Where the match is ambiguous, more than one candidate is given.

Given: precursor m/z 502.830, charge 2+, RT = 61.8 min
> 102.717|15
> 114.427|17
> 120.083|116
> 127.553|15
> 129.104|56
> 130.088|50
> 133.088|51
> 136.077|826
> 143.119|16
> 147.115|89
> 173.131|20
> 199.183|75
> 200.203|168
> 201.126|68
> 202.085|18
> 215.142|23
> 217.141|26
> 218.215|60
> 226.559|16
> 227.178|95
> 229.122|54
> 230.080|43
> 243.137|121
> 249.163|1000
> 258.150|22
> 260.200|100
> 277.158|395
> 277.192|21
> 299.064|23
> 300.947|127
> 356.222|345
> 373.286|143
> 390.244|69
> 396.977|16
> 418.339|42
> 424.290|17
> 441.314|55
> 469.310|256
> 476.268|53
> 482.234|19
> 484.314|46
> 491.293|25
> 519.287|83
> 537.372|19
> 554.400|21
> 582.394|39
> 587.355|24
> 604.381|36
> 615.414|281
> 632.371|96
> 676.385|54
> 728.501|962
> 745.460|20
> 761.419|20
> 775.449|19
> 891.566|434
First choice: IYLLELIK 99%
Mods: none
Calculated mass: 1003.6318 Da
Share of listed intensity explained: 81%
Backbone bonds with an ion: 6 of 7
Order not shown by the fragments: L4-E5
Fragment assignments:
147.115 → y1
260.200 → y2
373.286 → y3
615.414 → y5
728.501 → y6
891.566 → y7
277.158 → b2
390.244 → b3
632.371 → b5
745.460 → b6
129.104 → y1-H2O
130.088 → y1-NH3
484.314 → y4-H2O
249.163 → a2
604.381 → a5
199.183 → int. LL-CO
215.142 → int. LE-CO
227.178 → int. LL
243.137 → int. LE
356.222 → int. LLE
469.310 → int. LLEL
519.287 → int. YLLE
136.077 → imm Y

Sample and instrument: Conditions of this sample: material: bacterial cells; medium: meat simulation medium; time: exponential growth phase. Protease used: trypsin. Fragment spectra were generated by HCD and measured on Q Exactive HF-X.